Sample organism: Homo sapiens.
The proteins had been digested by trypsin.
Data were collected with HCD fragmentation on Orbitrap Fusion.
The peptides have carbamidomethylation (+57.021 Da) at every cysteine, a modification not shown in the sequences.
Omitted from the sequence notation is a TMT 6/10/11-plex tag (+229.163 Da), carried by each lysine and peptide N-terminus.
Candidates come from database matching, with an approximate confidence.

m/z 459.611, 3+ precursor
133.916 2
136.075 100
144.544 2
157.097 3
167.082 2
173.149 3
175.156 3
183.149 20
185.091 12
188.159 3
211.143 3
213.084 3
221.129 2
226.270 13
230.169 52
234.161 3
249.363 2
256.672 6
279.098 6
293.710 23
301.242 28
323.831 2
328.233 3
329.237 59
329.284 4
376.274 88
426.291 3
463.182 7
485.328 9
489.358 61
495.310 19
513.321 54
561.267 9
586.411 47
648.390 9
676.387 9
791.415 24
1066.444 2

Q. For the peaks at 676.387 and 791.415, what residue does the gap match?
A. With a residue mass of 115.027, aspartate (D) matches the gap of 115.028.

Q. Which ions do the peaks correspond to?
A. 376.274 = y1, 489.358 = y2, 586.411 = y3, 293.710 = y3++, 329.237 = b1, 426.291 = b2, 513.321 = b3, 676.387 = b4, 791.415 = b5, 495.310 = b3-H2O, 301.242 = a1, 485.328 = a3, 648.390 = a4, 157.097 = internal PS-CO, 167.082 = internal PS-H2O, 183.149 = internal PL-CO, 185.091 = internal PS, 211.143 = internal PL, 213.084 = internal DP, 279.098 = internal YD, 463.182 = internal PSYD, 136.075 = immonium Y, 230.169 = cleaved tag

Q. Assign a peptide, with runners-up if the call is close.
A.
- VPSYDPLK | 0.99

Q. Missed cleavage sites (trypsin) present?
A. It has none.

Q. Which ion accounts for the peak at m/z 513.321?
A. m/z 513.321 is labelled b3, which refers to the first 3 residues (VPS), charge 1+.